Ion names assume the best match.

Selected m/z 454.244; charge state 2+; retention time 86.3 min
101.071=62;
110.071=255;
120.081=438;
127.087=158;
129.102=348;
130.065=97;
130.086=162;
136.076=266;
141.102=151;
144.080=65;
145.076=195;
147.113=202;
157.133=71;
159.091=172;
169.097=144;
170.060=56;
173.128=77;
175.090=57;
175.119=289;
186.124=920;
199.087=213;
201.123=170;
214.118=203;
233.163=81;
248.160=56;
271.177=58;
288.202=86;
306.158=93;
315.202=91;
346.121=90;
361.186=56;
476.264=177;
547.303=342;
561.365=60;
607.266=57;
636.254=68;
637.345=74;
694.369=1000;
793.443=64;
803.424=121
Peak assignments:
imm(F)	120.08
y1	175.12
a2	186.12
b2	214.12
y2-NH3	271.18
y2	288.20
b3	361.19
y4	476.26
y5	547.30
y6	694.37
y7	793.44
Assignment: NVFAGMIR (0.99)
Mods: none
Backbone bonds with an ion: 6 of 7
Organism: Mus musculus
Precursor neutral mass: 906.473 Da

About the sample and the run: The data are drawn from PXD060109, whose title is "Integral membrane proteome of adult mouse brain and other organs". Organism of origin: Mus musculus. Conditions of this sample: genotype: wild type; material: forebrain; extract: integral membrane fraction (carbonate-extracted); time: adult. The sample was digested using trypsin.